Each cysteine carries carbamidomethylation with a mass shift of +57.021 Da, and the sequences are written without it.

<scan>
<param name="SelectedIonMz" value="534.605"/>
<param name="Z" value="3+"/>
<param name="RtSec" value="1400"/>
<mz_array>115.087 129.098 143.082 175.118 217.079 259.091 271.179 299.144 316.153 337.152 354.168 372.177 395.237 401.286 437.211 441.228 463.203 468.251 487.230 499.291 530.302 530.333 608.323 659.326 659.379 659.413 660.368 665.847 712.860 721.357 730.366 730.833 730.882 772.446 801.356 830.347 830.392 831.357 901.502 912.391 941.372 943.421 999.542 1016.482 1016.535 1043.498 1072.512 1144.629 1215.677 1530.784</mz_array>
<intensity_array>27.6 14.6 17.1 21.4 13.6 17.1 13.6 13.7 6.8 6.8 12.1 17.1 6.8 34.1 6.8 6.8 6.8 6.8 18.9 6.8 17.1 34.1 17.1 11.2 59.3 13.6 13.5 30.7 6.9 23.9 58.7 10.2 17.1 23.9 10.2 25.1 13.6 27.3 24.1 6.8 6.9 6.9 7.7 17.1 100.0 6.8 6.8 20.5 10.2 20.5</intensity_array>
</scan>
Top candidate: AAEDAKDEIEELLR (0.99)
Intensity explained: 67%; Cleavages seen: 12 of 13; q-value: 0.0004
Fragment annotation: 1016.535 (y8+), 659.379 (y5+), 730.366 (y12++), 401.286 (y3+), 530.333 (y4+), 665.847 (y11++), 115.087 (a2+), 830.347 (b8+), 901.502 (y7+), 721.357 (y12-H2O++), 772.446 (y6+), 175.118 (y1+), 1144.629 (y9+), 1530.784 (y13+), 143.082 (b2+), 259.091 (int(EE)), 372.177 (int(EIE)), 608.323 (y10++), 271.179 (y2-NH3+), 354.168 (int(EIE-H2O)), 1215.677 (y10+), 943.421 (b9+)

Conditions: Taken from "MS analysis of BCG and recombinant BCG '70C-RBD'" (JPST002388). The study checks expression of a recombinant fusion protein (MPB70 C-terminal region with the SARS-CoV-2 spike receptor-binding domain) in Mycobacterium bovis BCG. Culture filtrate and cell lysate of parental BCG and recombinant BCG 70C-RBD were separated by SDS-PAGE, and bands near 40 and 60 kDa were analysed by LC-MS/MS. Digestion was done with trypsin. Tandem mass spectra were obtained on TripleTOF 5600.